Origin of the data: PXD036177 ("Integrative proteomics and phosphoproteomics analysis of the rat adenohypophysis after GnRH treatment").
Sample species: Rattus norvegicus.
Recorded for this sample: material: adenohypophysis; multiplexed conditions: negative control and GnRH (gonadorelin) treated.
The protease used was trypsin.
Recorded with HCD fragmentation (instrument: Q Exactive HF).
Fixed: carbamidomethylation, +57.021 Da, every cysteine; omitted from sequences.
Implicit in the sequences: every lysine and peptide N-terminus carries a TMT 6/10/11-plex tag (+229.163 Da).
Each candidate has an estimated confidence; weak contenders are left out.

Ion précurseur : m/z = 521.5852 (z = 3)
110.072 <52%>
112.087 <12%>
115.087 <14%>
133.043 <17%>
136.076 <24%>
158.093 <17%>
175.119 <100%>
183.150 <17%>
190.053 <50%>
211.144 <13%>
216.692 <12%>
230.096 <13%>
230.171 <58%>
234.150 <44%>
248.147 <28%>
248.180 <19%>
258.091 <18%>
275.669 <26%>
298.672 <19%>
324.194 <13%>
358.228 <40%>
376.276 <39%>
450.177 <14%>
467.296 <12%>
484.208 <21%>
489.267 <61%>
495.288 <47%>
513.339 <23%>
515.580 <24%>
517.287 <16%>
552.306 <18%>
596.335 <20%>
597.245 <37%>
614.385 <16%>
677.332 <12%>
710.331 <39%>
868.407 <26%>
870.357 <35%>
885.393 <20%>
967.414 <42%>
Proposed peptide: QHTPCLFCDR (99%)
Modifications: only the fixed ones
Molecular formula: C63[13C]4H104N19[15N]O19S2
Precursor error: +0.3 ppm
Cleavages seen: 8 of 9
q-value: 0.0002
Assignments: y1 at 175.119 | cleaved tag at 230.171 | imm(H) at 110.072 | b2 at 495.288 | y7 at 967.414 | b1 at 358.228 | y5 at 710.331 | y4 at 597.245 | y6 at 870.357 | b2^2 at 248.147 | parent-18^3 at 515.580 | y7^2 at 484.208 | b3 at 596.335 | b3^2 at 298.672 | internal-PC at 258.091 | y1-17 at 158.093 | imm(C(cam)) at 133.043 | y3 at 450.177 | internal-PC-28 at 230.096 | a2 at 467.296 | imm(R-17) at 112.087